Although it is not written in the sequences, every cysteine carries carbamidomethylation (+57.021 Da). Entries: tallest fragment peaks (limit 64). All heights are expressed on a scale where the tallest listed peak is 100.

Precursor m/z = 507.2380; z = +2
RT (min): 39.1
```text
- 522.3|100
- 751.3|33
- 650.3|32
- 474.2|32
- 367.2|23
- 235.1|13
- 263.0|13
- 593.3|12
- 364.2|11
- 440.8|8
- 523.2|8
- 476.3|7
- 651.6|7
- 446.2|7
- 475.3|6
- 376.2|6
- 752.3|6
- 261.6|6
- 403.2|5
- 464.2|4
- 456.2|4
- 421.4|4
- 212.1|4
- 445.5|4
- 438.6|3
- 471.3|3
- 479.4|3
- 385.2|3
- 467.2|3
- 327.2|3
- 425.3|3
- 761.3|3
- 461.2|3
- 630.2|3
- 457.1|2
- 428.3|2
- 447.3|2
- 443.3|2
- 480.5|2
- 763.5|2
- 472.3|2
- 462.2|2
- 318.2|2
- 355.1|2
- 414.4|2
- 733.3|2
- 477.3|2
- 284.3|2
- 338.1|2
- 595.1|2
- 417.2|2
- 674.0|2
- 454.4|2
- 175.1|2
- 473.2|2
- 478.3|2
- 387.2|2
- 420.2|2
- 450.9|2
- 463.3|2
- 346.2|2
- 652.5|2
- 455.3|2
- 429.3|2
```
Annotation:
175.1	y1
425.3	y3
522.3	y4
593.3	y5
650.3	y6
751.3	y7
263.0	b2
364.2	b3
733.3	y7-18
367.2	y7-18(2+)
440.8	y8-18(2+)
403.2	b4-18
474.2	b5-18
235.1	a2
464.2	a5
475.3	b5-18 13C
523.2	y4 13C
752.3	y7 13C
Assignment: DFTGAPSYR (prob. 99%)
Chemical formula: C45H64N12O15; Monoisotopic mass: 1012.4614 Da; Precursor mass error: +0.0 ppm; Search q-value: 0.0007; Protein: Cytoskeleton-associated protein CAP5.5 (TCDM_05540, V5DES7); Neutral mass: 1012.461 Da

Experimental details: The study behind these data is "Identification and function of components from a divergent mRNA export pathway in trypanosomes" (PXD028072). This sample is of Trypanosoma cruzi Dm28c origin. The study looks for protein interactors of the mRNA export factors TcSub2 and TceIF4AIII in Trypanosoma cruzi, to find new parts of the trypanosome mRNA maturation and export machinery. Each bait purification is paired with a wild-type control purification. Sample conditions: strain: Dm28c; genotype: wild type. Digestion: trypsin. MS instrument: LTQ Orbitrap XL ETD. Fragment m/z values are accurate only to about 0.5.